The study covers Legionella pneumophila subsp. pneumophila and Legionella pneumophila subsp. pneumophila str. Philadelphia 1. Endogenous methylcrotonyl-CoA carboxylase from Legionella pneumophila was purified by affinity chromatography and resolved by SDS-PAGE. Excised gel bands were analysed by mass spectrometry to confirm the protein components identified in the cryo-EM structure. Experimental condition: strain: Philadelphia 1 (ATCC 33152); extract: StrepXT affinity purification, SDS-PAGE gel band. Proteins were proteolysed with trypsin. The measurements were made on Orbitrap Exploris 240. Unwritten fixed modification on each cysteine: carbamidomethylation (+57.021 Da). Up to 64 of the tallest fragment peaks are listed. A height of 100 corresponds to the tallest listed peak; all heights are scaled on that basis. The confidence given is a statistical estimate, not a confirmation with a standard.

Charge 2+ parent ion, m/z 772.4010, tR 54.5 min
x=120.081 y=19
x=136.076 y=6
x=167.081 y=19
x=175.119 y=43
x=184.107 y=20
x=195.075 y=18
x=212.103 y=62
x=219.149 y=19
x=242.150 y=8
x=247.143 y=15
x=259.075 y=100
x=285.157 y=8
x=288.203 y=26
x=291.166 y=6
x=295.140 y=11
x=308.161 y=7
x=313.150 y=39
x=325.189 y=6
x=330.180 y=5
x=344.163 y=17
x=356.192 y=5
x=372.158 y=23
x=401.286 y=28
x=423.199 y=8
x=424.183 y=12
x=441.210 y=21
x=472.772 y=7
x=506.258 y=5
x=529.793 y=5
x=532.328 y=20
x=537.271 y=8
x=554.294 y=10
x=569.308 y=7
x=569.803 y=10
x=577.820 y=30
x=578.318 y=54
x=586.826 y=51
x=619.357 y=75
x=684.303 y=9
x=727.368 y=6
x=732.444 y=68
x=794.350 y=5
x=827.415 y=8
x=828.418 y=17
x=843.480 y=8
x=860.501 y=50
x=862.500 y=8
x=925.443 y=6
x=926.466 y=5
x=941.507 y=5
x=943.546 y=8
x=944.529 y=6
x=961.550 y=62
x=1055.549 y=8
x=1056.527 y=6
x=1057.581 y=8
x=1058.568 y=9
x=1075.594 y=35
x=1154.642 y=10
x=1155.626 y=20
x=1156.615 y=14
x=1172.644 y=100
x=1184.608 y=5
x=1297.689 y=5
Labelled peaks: 175.119 is y1 +R | 288.203 is y2 +L | 401.286 is y3 +L | 532.328 is y4 +M | 619.357 is y5 +S | 732.444 is y6 +L | 860.501 is y7 +Q | 961.550 is y8 +T | 1075.594 is y9 +N | 1172.644 is y10 +P | 586.826 is y10^2 | 259.075 is b2 +(pyro)-QM(ox) | 372.158 is b3 +L | 684.303 is b6 +PNT | 925.443 is b8 +QL | 843.480 is y7-NH3 | 943.546 is y8-H2O | 944.529 is y8-NH3 | 1057.581 is y9-H2O | 1058.568 is y9-NH3 | 1154.642 is y10-H2O | 1155.626 is y10-NH3 | 577.820 is y10-H2O^2 | 578.318 is y10-NH3^2 | 195.075 is b2-CH4SO | 308.161 is b3-CH4SO | 794.350 is b7-H2O | 344.163 is a3 | 184.107 is int. PN-CO | 212.103 is int. PN | 242.150 is int. QL | 295.140 is int. PNT-H2O | 313.150 is int. PNT | 325.189 is int. LPN | 441.210 is int. PNTQ | 554.294 is int. PNTQL
Matches:
#1 (pyro)-QM(ox)LPNTQLSMLLR (99%)
Mods: cyclisation to pyroglutamate on the N-terminus and oxidation on M2; Chemical formula: C66H114N18O20S2; Theoretical neutral mass: 1542.7898 Da; Share of listed intensity explained: 81%; Bond coverage: 11 of 12; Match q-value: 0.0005; Protein: Oxaloacetate decarboxylase alpha subunit (lpg0466, Q5ZYA6); Position in protein: 77-89; Measured neutral mass: 1542.787 Da